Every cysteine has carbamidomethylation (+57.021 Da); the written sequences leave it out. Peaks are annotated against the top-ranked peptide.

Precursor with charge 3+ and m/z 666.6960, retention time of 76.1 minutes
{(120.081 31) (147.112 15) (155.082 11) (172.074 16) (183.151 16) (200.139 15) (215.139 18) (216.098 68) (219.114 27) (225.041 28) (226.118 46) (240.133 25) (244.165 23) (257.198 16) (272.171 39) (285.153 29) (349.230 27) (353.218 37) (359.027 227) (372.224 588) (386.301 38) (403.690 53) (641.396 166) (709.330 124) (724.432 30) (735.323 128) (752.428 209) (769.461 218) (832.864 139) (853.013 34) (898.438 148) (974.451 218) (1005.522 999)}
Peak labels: 147.112 y1 +K, 372.224 y4 +PGA, 641.396 y7 +GVI, 769.461 y8 +Q, 219.114 b2 +FA, 709.330 b6, 974.451 b9 +PPA, 200.139 y2-H2O, 752.428 y8-NH3, 155.082 PG internal, 215.139 LT internal, 226.118 PGA internal, 240.133 PAA internal, 285.153 QGV internal, 120.081 imm(F)
Sequence: FALTM[+15.9949]EPPAAALQGVIPGAK
Posterior probability: 90%
Modifications: oxidation on M5 | Chemical formula: C91H148N22O26S | Monoisotopic mass: 1997.0656 Da | Explained intensity: 46% | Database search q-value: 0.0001 | Source protein: Amino acid transporter transmembrane domain-containing protein (CHLRE_03g168550v5, A8IF06) | Position in protein: 354-373 | Observed mass: 1997.066 Da

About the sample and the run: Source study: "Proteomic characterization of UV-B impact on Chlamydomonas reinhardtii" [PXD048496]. Sample organism: Chlamydomonas reinhardtii. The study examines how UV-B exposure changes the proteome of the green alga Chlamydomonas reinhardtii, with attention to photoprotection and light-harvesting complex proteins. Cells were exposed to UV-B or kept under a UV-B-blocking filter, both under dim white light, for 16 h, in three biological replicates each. Sample details: material: cells, membrane-enriched pellet; treatment: control (UV-B blocked); time: 16 h; medium: High Salt Medium. The enzyme used for digestion was trypsin. Measurements were performed with Q Exactive HF as the instrument.